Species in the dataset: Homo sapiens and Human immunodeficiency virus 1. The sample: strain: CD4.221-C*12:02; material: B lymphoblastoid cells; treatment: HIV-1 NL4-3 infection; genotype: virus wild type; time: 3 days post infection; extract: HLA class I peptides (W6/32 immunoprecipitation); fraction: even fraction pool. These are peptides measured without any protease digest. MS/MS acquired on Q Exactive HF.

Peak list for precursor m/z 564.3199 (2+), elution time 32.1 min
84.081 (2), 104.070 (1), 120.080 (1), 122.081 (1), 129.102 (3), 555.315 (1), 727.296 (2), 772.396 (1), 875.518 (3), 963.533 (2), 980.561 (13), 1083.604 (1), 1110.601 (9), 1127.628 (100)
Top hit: KARYTVRSF (90%)
Modified residues: none; Elemental formula: C51H82N16O13; Theoretical neutral mass: 1126.6247 Da; Share of listed intensity explained: 77%; Cleavages seen: 2 of 8; Protein match: Large ribosomal subunit protein uL5 (RPL11, P62913)
Peak assignments:
84.081	immonium K-NH3
120.080	immonium F
555.315	p-H2O 2+
772.396	y(6)
875.518	b(7)
1127.628	p